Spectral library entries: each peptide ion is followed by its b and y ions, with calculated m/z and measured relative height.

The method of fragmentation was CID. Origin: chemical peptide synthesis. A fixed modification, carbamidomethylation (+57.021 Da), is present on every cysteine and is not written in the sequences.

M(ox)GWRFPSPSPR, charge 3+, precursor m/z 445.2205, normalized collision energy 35
mass_to_charge 175.1190 y 2 id y1
mass_to_charge 205.0641 y 4 id b2
mass_to_charge 228.6319 y 20 id y4²⁺
mass_to_charge 272.1717 y 4 id y2
mass_to_charge 274.1259 y 2 id b4²⁺
mass_to_charge 320.6743 y 13 id y6²⁺
mass_to_charge 347.6601 y 11 id b5²⁺
mass_to_charge 359.2037 y 7 id y3
mass_to_charge 391.1435 y 7 id b3
mass_to_charge 394.2085 y 7 id y7²⁺
mass_to_charge 396.1865 y 9 id b6²⁺
mass_to_charge 439.7025 y 100 id b7²⁺
mass_to_charge 456.2565 y 76 id y4
mass_to_charge 472.2591 y 20 id y8²⁺
mass_to_charge 488.2289 y 2 id b8²⁺
mass_to_charge 543.2885 y 15 id y5
mass_to_charge 547.2446 y 4 id b4
mass_to_charge 565.2987 y 28 id y9²⁺
mass_to_charge 593.8094 y 33 id y10²⁺
mass_to_charge 640.3413 y 11 id y6
mass_to_charge 694.3130 y 15 id b5
mass_to_charge 878.3978 y 7 id b7

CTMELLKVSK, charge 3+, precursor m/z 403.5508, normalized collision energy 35
mass_to_charge 147.1128 y 5 id y1
mass_to_charge 231.1577 y 5 id y4²⁺
mass_to_charge 234.1448 y 16 id y2
mass_to_charge 262.0856 y 11 id b2
mass_to_charge 287.6998 y 6 id y5²⁺
mass_to_charge 333.2133 y 20 id y3
mass_to_charge 344.2418 y 31 id y6²⁺
mass_to_charge 393.1261 y 4 id b3
mass_to_charge 408.7631 y 8 id y7²⁺
mass_to_charge 438.7195 y 1 id b7²⁺
mass_to_charge 461.3082 y 18 id y4
mass_to_charge 474.2834 y 100 id y8²⁺
mass_to_charge 488.2537 y 6 id b8²⁺
mass_to_charge 522.1687 y 12 id b4
mass_to_charge 524.8072 y 32 id y9²⁺
mass_to_charge 531.7698 y 12 id b9²⁺
mass_to_charge 574.3923 y 12 id y5
mass_to_charge 635.2527 y 7 id b5
mass_to_charge 687.4763 y 10 id y6
mass_to_charge 748.3368 y 3 id b6
mass_to_charge 816.5189 y 5 id y7
mass_to_charge 876.4318 y 1 id b7

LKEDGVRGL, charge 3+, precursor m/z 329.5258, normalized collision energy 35
mass_to_charge 132.1019 y 2 id y1
mass_to_charge 189.1234 y 6 id y2
mass_to_charge 222.6501 y 4 id y4²⁺
mass_to_charge 242.1863 y 7 id b2
mass_to_charge 243.6316 y 13 id b4²⁺
mass_to_charge 251.1608 y 10 id y5²⁺
mass_to_charge 272.1423 y 5 id b5²⁺
mass_to_charge 308.6743 y 29 id y6²⁺
mass_to_charge 321.6765 y 6 id b6²⁺
mass_to_charge 345.2245 y 46 id y3
mass_to_charge 371.2289 y 2 id b3
mass_to_charge 373.1956 y 5 id y7²⁺
mass_to_charge 399.7271 y 8 id b7²⁺
mass_to_charge 428.2378 y 27 id b8²⁺
mass_to_charge 437.2431 y 100 id y8²⁺
mass_to_charge 444.2929 y 11 id y4
mass_to_charge 486.2558 y 4 id b4
mass_to_charge 501.3144 y 10 id y5
mass_to_charge 543.2773 y 8 id b5

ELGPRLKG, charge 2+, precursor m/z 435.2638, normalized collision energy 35
mass_to_charge 204.1343 y 10 id y2
mass_to_charge 243.1339 y 16 id b2
mass_to_charge 277.1583 y 39 id b5²⁺
mass_to_charge 285.6897 y 5 id y5²⁺
mass_to_charge 300.1554 y 2 id b3
mass_to_charge 314.2005 y 53 id y6²⁺
mass_to_charge 317.2183 y 6 id y3
mass_to_charge 333.7003 y 4 id b6²⁺
mass_to_charge 370.7425 y 71 id y7²⁺
mass_to_charge 397.7478 y 21 id b7²⁺
mass_to_charge 473.3195 y 3 id y4
mass_to_charge 553.3093 y 12 id b5
mass_to_charge 570.3722 y 19 id y5
mass_to_charge 627.3937 y 100 id y6
mass_to_charge 666.3933 y 7 id b6
mass_to_charge 740.4777 y 18 id y7

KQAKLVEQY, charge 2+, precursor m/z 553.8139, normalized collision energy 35
mass_to_charge 182.0812 y 11 id y1
mass_to_charge 257.1608 y 1 id b2
mass_to_charge 310.1397 y 12 id y2
mass_to_charge 328.1979 y 2 id b3
mass_to_charge 390.2185 y 6 id y6²⁺
mass_to_charge 399.2476 y 10 id b7²⁺
mass_to_charge 439.1823 y 6 id y3
mass_to_charge 456.2929 y 38 id b4
mass_to_charge 463.2769 y 100 id b8²⁺
mass_to_charge 489.7664 y 5 id y8²⁺
mass_to_charge 538.2507 y 8 id y4
mass_to_charge 569.3770 y 4 id b5
mass_to_charge 651.3348 y 6 id y5
mass_to_charge 668.4454 y 12 id b6
mass_to_charge 779.4298 y 11 id y6
mass_to_charge 797.4880 y 25 id b7
mass_to_charge 850.4669 y 10 id y7
mass_to_charge 925.5466 y 14 id b8
mass_to_charge 978.5255 y 18 id y8

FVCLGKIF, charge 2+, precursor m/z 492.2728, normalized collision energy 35
mass_to_charge 166.0863 y 19 id y1
mass_to_charge 247.1441 y 32 id b2
mass_to_charge 279.1703 y 10 id y2
mass_to_charge 353.1913 y 2 id b6²⁺
mass_to_charge 369.2044 y 41 id y6²⁺
mass_to_charge 407.1747 y 34 id b3
mass_to_charge 409.7333 y 7 id b7²⁺
mass_to_charge 418.7386 y 5 id y7²⁺
mass_to_charge 464.2867 y 45 id y4
mass_to_charge 520.2588 y 12 id b4
mass_to_charge 577.2803 y 32 id b5
mass_to_charge 705.3752 y 15 id b6
mass_to_charge 737.4014 y 100 id y6
mass_to_charge 818.4593 y 46 id b7
mass_to_charge 836.4698 y 2 id y7

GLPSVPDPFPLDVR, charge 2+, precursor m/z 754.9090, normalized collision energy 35
mass_to_charge 274.1874 y 3 id y2
mass_to_charge 454.2660 y 18 id b5
mass_to_charge 528.2797 y 2 id y9²⁺
mass_to_charge 577.8138 y 1 id y10²⁺
mass_to_charge 599.3511 y 4 id y5
mass_to_charge 666.3457 y 1 id b7
mass_to_charge 669.8563 y 58 id y12²⁺
mass_to_charge 726.3983 y 3 id y13²⁺
mass_to_charge 746.4196 y 1 id y6
mass_to_charge 843.4723 y 12 id y7
mass_to_charge 910.4669 y 2 id b9
mass_to_charge 958.4993 y 1 id y8
mass_to_charge 1055.5520 y 100 id y9
mass_to_charge 1154.6205 y 1 id y10
mass_to_charge 1235.6306 y 3 id b12

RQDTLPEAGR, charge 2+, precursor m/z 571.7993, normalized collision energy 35
mass_to_charge 175.1190 y 7 id y1
mass_to_charge 232.1404 y 1 id y2
mass_to_charge 285.1670 y 7 id b2
mass_to_charge 303.1775 y 72 id y3
mass_to_charge 372.2060 y 1 id y7²⁺
mass_to_charge 400.1939 y 76 id b3
mass_to_charge 484.7434 y 3 id b9²⁺
mass_to_charge 501.2416 y 9 id b4
mass_to_charge 529.2729 y 18 id y5
mass_to_charge 614.3256 y 31 id b5
mass_to_charge 642.3569 y 8 id y6
mass_to_charge 711.3784 y 3 id b6
mass_to_charge 743.4046 y 100 id y7
mass_to_charge 840.4210 y 89 id b7
mass_to_charge 858.4316 y 14 id y8
mass_to_charge 911.4581 y 9 id b8
mass_to_charge 968.4796 y 15 id b9
mass_to_charge 986.4902 y 24 id y9

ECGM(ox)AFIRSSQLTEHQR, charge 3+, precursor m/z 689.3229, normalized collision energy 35
mass_to_charge 220.6219 y 2 id y3²⁺
mass_to_charge 285.1432 y 2 id y4²⁺
mass_to_charge 290.0805 y 2 id b2
mass_to_charge 303.1775 y 8 id y2
mass_to_charge 335.6670 y 5 id y5²⁺
mass_to_charge 392.2090 y 5 id y6²⁺
mass_to_charge 440.2365 y 24 id y3
mass_to_charge 456.2383 y 5 id y7²⁺
mass_to_charge 491.2177 y 3 id b8²⁺
mass_to_charge 499.7543 y 3 id y8²⁺
mass_to_charge 543.2703 y 84 id y9²⁺
mass_to_charge 565.1745 y 3 id b5
mass_to_charge 569.2791 y 16 id y4
mass_to_charge 578.2497 y 3 id b10²⁺
mass_to_charge 621.3209 y 32 id y10²⁺
mass_to_charge 642.2790 y 6 id b11²⁺
mass_to_charge 670.3267 y 30 id y5
mass_to_charge 677.8629 y 100 id y11²⁺
mass_to_charge 698.8210 y 2 id b12²⁺
mass_to_charge 712.2429 y 5 id b6
mass_to_charge 751.3972 y 30 id y12²⁺
mass_to_charge 783.4108 y 17 id y6
mass_to_charge 786.9157 y 35 id y13²⁺
mass_to_charge 813.8661 y 5 id b14²⁺
mass_to_charge 825.3270 y 6 id b7
mass_to_charge 860.4334 y 10 id y14²⁺
mass_to_charge 882.3956 y 11 id b15²⁺
mass_to_charge 888.9442 y 41 id y15²⁺
mass_to_charge 911.4694 y 8 id y7
mass_to_charge 946.4249 y 8 id b16²⁺
mass_to_charge 968.9595 y 6 id y16²⁺
mass_to_charge 1085.5334 y 3 id y9

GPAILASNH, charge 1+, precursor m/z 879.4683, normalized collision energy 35
mass_to_charge 270.1197 y 3 id y2
mass_to_charge 339.2027 y 28 id b4
mass_to_charge 357.1517 y 62 id y3
mass_to_charge 428.1888 y 90 id y4
mass_to_charge 452.2867 y 34 id b5
mass_to_charge 523.3239 y 76 id b6
mass_to_charge 541.2729 y 100 id y5
mass_to_charge 610.3559 y 55 id b7
mass_to_charge 654.3569 y 90 id y6
mass_to_charge 724.3988 y 79 id b8
mass_to_charge 725.3940 y 79 id y7

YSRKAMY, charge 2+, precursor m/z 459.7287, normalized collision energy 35
mass_to_charge 182.0812 y 43 id y1
mass_to_charge 251.1026 y 4 id b2
mass_to_charge 303.6715 y 7 id b5²⁺
mass_to_charge 313.1216 y 21 id y2
mass_to_charge 369.1918 y 100 id b6²⁺
mass_to_charge 378.1971 y 75 id y6²⁺
mass_to_charge 407.2037 y 7 id b3
mass_to_charge 512.2537 y 4 id y4
mass_to_charge 535.2987 y 18 id b4
mass_to_charge 606.3358 y 43 id b5
mass_to_charge 668.3549 y 7 id y5
mass_to_charge 737.3763 y 64 id b6
mass_to_charge 755.3868 y 21 id y6

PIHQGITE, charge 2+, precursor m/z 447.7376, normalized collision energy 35
mass_to_charge 148.0604 y 22 id y1
mass_to_charge 211.1441 y 2 id b2
mass_to_charge 249.1081 y 82 id y2
mass_to_charge 323.6872 y 8 id b6²⁺
mass_to_charge 342.6692 y 2 id y6²⁺
mass_to_charge 348.2030 y 20 id b3
mass_to_charge 362.1922 y 2 id y3
mass_to_charge 374.2110 y 46 id b7²⁺
mass_to_charge 399.2112 y 2 id y7²⁺
mass_to_charge 419.2137 y 8 id y4
mass_to_charge 476.2616 y 10 id b4
mass_to_charge 533.2831 y 7 id b5
mass_to_charge 547.2722 y 12 id y5
mass_to_charge 646.3671 y 100 id b6
mass_to_charge 684.3311 y 6 id y6
mass_to_charge 747.4148 y 40 id b7
mass_to_charge 797.4152 y 2 id y7

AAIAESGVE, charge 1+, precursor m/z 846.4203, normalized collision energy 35
mass_to_charge 327.2027 y 2 id b4
mass_to_charge 391.1823 y 2 id y4
mass_to_charge 456.2453 y 8 id b5
mass_to_charge 520.2249 y 5 id y5
mass_to_charge 543.2773 y 7 id b6
mass_to_charge 591.2620 y 7 id y6
mass_to_charge 600.2988 y 16 id b7
mass_to_charge 699.3672 y 100 id b8
mass_to_charge 704.3461 y 4 id y7